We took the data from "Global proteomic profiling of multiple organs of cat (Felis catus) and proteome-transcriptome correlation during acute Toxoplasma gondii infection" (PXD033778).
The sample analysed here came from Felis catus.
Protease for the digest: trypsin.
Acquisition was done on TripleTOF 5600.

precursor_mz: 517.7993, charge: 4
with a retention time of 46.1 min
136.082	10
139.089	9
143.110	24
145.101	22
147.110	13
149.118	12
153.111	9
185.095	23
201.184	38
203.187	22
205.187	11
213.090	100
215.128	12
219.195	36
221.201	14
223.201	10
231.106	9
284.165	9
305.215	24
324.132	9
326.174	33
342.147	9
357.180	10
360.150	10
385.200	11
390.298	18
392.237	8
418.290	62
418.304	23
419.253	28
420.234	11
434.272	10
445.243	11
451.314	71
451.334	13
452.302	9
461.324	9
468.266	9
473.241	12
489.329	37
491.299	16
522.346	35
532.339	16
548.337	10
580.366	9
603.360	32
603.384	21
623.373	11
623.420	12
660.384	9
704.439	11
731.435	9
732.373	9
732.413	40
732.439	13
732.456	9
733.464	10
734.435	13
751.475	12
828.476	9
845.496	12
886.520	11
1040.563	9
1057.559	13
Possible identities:
1. [iTRAQ8plex]-LANELPDLFQTAK[iTRAQ8plex] | firm
Mods: an iTRAQ 8-plex tag on the N-terminus and an iTRAQ 8-plex tag on K13
Molecular formula: C80[13C]14H154N22[15N]2O27
Calculated monoisotopic mass: 2067.1826 Da
Precursor error: -7.0 ppm
Protein: Tight junction protein 2 (TJP2, A0ABI7ZKL8)
Protein positions: 843-855
Organism: Felis catus
Neutral mass: 2067.168 Da
Order not shown by the fragments: P6-D7, L8-F9, Q10-T11
Assigned peaks:
136.082	10 (unknown)
139.089	9 (unknown)
143.110	24 (unknown)
145.101	22 (unknown)
147.110	13 (unknown)
149.118	12 (unknown)
153.111	9 (unknown)
185.095	23 (unknown)
201.184	38 (unknown)
203.187	22 (unknown)
205.187	11 (unknown)
213.090	100 (unknown)
215.128	12 (unknown)
219.195	36 (unknown)
221.201	14 (unknown)
223.201	10 (unknown)
231.106	9 (unknown)
284.165	9 (unknown)
305.215	24 (unknown)
324.132	9 (unknown)
326.174	33 (unknown)
342.147	9 (unknown)
357.180	10 (unknown)
360.150	10 (unknown)
385.200	11 (unknown)
390.298	18 (a1)
392.237	8 (unknown)
418.290	62 (b1)
418.304	23 (unknown)
419.253	28 (unknown)
420.234	11 (unknown)
434.272	10 (unknown)
445.243	11 (unknown)
451.314	71 (y1)
451.334	13 (unknown)
452.302	9 (unknown)
461.324	9 (unknown)
468.266	9 (unknown)
473.241	12 (unknown)
489.329	37 (b2)
491.299	16 (unknown)
522.346	35 (y2)
532.339	16 (unknown)
548.337	10 (unknown)
580.366	9 (unknown)
603.360	32 (unknown)
603.384	21 (b3)
623.373	11 (unknown)
623.420	12 (unknown)
660.384	9 (y9-NH3++)
704.439	11 (unknown)
731.435	9 (unknown)
732.373	9 (unknown)
732.413	40 (b4)
732.439	13 (unknown)
732.456	9 (unknown)
733.464	10 (y4-H2O)
734.435	13 (y4-NH3)
751.475	12 (y4)
828.476	9 (b5-NH3)
845.496	12 (b5)
886.520	11 (unknown)
1040.563	9 (b7-NH3)
1057.559	13 (b7)